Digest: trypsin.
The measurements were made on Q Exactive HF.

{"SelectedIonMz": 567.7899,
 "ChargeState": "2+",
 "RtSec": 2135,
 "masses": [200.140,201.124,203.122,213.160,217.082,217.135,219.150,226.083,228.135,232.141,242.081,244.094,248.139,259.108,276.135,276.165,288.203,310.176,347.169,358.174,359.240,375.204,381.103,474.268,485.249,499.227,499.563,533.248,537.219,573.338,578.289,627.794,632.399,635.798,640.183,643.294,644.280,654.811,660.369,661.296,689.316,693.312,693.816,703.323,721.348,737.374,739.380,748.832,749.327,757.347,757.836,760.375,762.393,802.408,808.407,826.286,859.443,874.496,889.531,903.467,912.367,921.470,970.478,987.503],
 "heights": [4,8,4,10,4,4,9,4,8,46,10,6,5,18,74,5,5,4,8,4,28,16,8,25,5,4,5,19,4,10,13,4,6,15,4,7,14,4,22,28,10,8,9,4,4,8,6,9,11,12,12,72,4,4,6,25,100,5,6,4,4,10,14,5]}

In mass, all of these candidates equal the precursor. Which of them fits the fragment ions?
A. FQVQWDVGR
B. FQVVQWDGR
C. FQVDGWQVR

Which one? B, FQVVQWDGR.

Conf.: near certain, 99%
Assigned peaks: 200.140 -> internal QV-CO | 228.135 -> internal QV | 232.141 -> y(2)+ | 248.139 -> a(2)+ | 259.108 -> b(2)-NH3+ | 276.135 -> b(2)+ | 347.169 -> y(3)+ | 358.174 -> b(3)-NH3+ | 375.204 -> b(3)+ | 474.268 -> b(4)+ | 485.249 -> y(8)-H2O++ | 533.248 -> y(4)+ | 643.294 -> y(5)-H2O+ | 644.280 -> y(5)-NH3+ | 760.375 -> y(6)+ | 859.443 -> y(7)+ | 970.478 -> y(8)-NH3+ | 987.503 -> y(8)+